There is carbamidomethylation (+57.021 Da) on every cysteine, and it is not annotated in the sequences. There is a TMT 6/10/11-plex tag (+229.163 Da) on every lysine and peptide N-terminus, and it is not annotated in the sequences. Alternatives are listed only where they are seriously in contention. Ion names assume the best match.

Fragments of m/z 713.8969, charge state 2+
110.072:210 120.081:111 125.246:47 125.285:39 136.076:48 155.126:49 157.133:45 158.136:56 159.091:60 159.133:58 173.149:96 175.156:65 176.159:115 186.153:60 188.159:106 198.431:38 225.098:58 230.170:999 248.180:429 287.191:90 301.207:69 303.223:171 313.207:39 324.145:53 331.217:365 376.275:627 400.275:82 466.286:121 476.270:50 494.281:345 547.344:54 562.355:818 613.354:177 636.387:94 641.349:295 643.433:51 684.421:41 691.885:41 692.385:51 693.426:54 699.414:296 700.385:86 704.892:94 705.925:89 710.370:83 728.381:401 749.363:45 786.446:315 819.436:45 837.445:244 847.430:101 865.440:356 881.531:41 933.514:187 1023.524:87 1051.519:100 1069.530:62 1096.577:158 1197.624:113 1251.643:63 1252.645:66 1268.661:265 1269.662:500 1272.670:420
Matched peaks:
- immonium H, 110.072
- immonium F, 120.081
- immonium Y, 136.076
- immonium W, 159.091
- int SH, 225.098
- whole tag, 230.170
- a1+, 303.223
- int HW, 324.145
- b1+, 331.217
- y1+, 376.275
- a2+, 466.286
- b2-H2O+, 476.270
- b2+, 494.281
- y2+, 562.355
- a3+, 613.354
- b3+, 641.349
- y3+, 699.414
- a4+, 700.385
- precursor-H2O++, 704.892
- b4-H2O+, 710.370
- b4+, 728.381
- y4+, 786.446
- a5+, 837.445
- b5-H2O+, 847.430
- b5+, 865.440
- y5+, 933.514
- a6+, 1023.524
- b6+, 1051.519
- y6+, 1096.577
ID: TYFSHWK (0.99)
Calculated mass: 1425.7811 Da | Precursor mass error: -1.3 ppm | Matched intensity: 66% | Cleavages seen: 6 of 6 | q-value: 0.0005 | From protein: Hemoglobin subunit alpha-1 (hba1, P84609) | Protein positions: 42-48 | Precursor neutral mass: 1425.779 Da

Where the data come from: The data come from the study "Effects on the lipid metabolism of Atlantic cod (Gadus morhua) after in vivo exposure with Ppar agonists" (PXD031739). The sample is from Gadus morhua. Juvenile male Atlantic cod were injected with the Ppar agonists WY-14,643 or GW501516 at low and high dose, or with solvent control. Liver proteomics with TMT 10-plex labelling was used to study effects on lipid metabolism. Liver lysed in urea, trypsin digested, TMT 10-plex labelled, high-pH reversed-phase fractionated into 8 fractions, 2-hour nano-LC gradient, Q Exactive HF. Proteolytic enzyme: trypsin. These are HCD spectra.